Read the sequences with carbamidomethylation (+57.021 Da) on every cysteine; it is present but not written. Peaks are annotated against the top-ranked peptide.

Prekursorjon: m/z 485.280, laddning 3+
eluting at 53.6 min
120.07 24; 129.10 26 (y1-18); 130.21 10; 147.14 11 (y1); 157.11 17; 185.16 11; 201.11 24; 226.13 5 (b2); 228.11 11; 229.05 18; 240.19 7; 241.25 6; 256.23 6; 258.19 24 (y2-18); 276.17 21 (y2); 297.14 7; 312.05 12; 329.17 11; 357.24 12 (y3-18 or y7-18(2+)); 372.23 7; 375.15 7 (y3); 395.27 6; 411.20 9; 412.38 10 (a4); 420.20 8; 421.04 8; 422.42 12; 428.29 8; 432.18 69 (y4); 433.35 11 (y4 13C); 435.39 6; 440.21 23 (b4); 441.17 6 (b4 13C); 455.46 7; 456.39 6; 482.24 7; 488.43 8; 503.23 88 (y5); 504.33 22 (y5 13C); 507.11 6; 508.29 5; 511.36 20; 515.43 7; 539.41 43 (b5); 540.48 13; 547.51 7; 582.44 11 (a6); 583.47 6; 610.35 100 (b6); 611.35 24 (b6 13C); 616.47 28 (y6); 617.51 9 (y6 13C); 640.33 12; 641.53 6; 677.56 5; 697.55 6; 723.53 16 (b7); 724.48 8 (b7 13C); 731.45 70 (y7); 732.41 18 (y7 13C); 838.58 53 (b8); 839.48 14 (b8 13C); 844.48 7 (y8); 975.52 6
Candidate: KPDVVAIDIAGVEK
Est. probability: 0.99
PTMs: none | Intensity explained: 68% | Bond coverage: 11 of 13 | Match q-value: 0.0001 | Species: Methylorubrum extorquens | Residues whose order the peaks leave open: K1-P2, D3-V4

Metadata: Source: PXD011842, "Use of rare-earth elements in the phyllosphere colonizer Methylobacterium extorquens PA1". The origin of the sample is Methylorubrum extorquens PA1. The sample: strain: PA1; material: bacterial cells; setting: in planta (Arabidopsis thaliana phyllosphere). The digesting enzyme was trypsin. Instrument: Orbitrap Fusion (fragmentation by HCD). The fragment scans are low resolution (about ±0.5 m/z).